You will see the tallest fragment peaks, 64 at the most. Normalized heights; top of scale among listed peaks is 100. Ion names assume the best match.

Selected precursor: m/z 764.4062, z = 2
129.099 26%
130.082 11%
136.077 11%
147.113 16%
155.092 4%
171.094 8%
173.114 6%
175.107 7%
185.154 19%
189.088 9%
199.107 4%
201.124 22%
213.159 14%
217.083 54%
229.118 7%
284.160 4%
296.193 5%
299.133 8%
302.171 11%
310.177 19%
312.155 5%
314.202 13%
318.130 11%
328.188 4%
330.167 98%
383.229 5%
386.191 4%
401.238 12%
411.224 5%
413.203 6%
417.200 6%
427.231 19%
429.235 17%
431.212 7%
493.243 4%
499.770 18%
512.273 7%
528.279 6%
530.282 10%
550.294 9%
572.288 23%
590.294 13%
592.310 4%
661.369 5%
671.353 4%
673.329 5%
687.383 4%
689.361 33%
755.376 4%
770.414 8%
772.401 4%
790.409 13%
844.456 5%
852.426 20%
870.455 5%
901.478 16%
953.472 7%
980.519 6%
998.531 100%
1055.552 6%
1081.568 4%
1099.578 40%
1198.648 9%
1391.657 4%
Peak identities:
147.11 → y1+ +K
310.18 → y2+ +Y
844.46 → y7+
901.48 → y8+ +G
998.53 → y9+ +P
499.77 → y9++
1099.58 → y10+ +T
550.29 → y10++
1198.65 → y11+ +V
217.08 → b2+ +TD
330.17 → b3+ +L
429.24 → b4+ +V
530.28 → b5+ +T
770.41 → y6-NH3+
980.52 → y9-H2O+
1081.57 → y10-H2O+
312.16 → b3-H2O+
411.22 → b4-H2O+
512.27 → b5-H2O+
189.09 → a2+
302.17 → a3+
401.24 → a4+
199.11 → TP internal
201.12 → VT internal
213.16 → LV internal
229.12 → DL internal
299.13 → PGGS internal
328.19 → DLV internal
427.23 → PGGSK internal
590.29 → PGGSKY internal
136.08 → imm(Y)
Peptide: TDLVTPGGSKYVYK, 0.99
Formula: C70H110N16O22 | Calculated mass: 1526.7981 Da | Bonds covered: 8 of 13 | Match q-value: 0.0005 | Precursor neutral mass: 1526.798 Da

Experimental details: The sample was prepared from Solanum tuberosum. Sample details: material: tuber tissue. Cleavage enzyme: trypsin. The data come from Q Exactive.